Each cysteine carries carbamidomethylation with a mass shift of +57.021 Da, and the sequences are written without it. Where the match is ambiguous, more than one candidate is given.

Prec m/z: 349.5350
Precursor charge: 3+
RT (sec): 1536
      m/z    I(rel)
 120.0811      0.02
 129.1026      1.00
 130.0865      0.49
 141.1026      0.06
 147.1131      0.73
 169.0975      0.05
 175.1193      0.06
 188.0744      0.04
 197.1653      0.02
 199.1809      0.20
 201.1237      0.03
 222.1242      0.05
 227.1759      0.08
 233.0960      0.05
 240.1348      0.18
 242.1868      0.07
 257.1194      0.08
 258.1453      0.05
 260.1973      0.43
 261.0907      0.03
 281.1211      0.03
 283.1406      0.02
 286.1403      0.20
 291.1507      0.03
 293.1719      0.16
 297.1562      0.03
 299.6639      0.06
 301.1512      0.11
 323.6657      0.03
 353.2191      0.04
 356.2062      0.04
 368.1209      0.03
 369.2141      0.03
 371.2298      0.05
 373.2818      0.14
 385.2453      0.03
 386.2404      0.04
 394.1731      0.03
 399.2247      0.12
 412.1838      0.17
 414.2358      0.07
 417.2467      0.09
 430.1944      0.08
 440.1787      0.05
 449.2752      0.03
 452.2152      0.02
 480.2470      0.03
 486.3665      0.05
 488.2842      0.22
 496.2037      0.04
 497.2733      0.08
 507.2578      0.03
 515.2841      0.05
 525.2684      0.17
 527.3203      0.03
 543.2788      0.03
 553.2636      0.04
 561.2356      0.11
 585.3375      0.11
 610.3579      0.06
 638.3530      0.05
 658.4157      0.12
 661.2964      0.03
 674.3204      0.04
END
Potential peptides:
1. MEKGDIIIK, probability 99%
Elemental formula: C46H83N11O14S; Calculated monoisotopic mass: 1045.5842 Da; Bonds covered: 6 of 8; Observed mass: 1045.583 Da
Peak labels:
147.1131  y1
260.1973  y2
373.2818  y3
486.3665  y4
658.4157  y6
261.0907  b2
561.2356  b5
281.1211  b5++
674.3204  b6
129.1026  y1-H2O
130.0865  y1-NH3
242.1868  y2-H2O
385.2453  y7-NH3++
449.2752  y8-H2O++
233.0960  a2
286.1403  internal GDI
301.1512  internal KGD
399.2247  internal GDII
414.2358  internal KGDI
430.1944  internal EKGD

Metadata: The study's record names Sulfurospirillum multivorans and Sulfurospirillum cavolei NBRC 109482. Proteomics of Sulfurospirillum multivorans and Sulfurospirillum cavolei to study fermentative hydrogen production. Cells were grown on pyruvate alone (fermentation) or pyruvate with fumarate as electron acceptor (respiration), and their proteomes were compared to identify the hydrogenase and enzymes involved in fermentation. Sample conditions: material: cells; extract: crude extract, short SDS gel cleanup. Digest: trypsin. Mass spectrometer: Orbitrap Fusion. Fragmentation method: HCD.